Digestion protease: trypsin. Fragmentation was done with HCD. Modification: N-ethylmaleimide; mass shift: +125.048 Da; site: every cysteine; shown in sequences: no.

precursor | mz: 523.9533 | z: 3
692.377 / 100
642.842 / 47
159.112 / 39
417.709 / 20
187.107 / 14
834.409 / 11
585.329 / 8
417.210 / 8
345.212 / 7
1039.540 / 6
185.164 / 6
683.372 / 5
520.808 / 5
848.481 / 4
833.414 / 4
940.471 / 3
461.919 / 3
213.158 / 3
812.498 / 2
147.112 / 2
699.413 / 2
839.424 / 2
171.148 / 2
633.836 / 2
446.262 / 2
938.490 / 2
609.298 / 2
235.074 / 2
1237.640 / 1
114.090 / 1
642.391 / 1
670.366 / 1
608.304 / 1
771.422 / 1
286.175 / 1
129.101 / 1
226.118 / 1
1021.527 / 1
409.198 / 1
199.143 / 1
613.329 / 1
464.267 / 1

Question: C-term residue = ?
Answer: Lysine (K)

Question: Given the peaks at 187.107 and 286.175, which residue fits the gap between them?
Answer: The difference is 99.068, which corresponds to valine (V), residue mass 99.068.

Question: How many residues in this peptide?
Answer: Residue count: 14.

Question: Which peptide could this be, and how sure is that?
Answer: SVVDEIRPEVTPTK
Match probability: 0.99
Runners-up: n/a

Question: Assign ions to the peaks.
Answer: 129.101 (y1-18) | 147.112 (y1) | 159.112 (a2) | 171.148 (int. VV-28) | 187.107 (b2) | 199.143 (int. VV) | 286.175 (b3) | 345.212 (y3) | 446.262 (y4) | 461.919 (y12(3+)) | 464.267 (y8(2+)) | 520.808 (y9(2+)) | 585.329 (y10(2+)) | 613.329 (b11(2+)) | 633.836 (y11-18(2+)) | 642.842 (y11(2+)) | 683.372 (y12-18(2+)) | 692.377 (y12(2+)) | 771.422 (y7)